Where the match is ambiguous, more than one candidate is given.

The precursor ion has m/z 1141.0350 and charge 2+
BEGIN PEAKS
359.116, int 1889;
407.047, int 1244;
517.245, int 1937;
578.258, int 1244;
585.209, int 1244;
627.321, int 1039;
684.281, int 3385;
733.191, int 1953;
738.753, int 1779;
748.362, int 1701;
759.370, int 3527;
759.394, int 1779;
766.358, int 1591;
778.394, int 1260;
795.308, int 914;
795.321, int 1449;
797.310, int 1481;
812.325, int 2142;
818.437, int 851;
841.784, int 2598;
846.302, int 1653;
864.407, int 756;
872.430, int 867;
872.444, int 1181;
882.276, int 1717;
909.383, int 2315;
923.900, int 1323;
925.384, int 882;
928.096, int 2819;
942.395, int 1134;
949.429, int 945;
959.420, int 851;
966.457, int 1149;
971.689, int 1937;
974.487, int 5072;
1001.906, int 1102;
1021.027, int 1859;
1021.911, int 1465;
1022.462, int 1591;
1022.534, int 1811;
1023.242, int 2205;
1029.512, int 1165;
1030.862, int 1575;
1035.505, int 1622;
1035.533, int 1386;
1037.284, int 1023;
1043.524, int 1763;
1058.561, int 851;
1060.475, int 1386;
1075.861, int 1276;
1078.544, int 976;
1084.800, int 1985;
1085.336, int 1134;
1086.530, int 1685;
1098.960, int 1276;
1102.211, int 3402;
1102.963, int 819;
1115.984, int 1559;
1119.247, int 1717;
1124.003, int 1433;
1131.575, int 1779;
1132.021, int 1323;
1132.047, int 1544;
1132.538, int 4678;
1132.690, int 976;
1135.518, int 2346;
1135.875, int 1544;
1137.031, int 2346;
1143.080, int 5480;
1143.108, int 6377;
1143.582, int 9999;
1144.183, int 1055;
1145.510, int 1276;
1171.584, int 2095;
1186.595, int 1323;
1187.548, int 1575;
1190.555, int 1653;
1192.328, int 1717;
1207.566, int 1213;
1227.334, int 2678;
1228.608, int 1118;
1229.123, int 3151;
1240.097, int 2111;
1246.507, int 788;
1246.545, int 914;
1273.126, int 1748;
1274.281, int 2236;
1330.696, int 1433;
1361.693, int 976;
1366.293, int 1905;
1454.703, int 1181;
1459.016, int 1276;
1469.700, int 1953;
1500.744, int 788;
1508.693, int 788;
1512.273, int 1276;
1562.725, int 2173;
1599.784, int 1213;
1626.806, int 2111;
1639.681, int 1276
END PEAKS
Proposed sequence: QDDPEVQFTWYINNEQVR
Confidence in the match: 85%
PTMs: none; Formula: C101H145N27O34; Theoretical neutral mass: 2280.0447 Da; Cleavages seen: 9 of 17; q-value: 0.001; Specificity: one end was not made by the enzyme; Order not fixed by the main ion series: Q1-D3, P4-E5, N13-R18
Ion assignments: {"359.116": "b3", "585.209": "b5", "627.321": "y5-H2O", "684.281": "b6", "759.370": "y6", "795.321": "b7-NH3", "872.444": "y7", "942.395": "b8-NH3", "959.420": "b8", "1035.533": "y8", "1060.475": "b9", "1132.021": "p-H2O²⁺", "1132.538": "p-NH3²⁺", "1246.545": "b10", "1469.700": "y11"}

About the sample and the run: The sample was obtained from Candidatus Lokiarchaeum ossiferum. Digest: trypsin. The data come from timsTOF HT.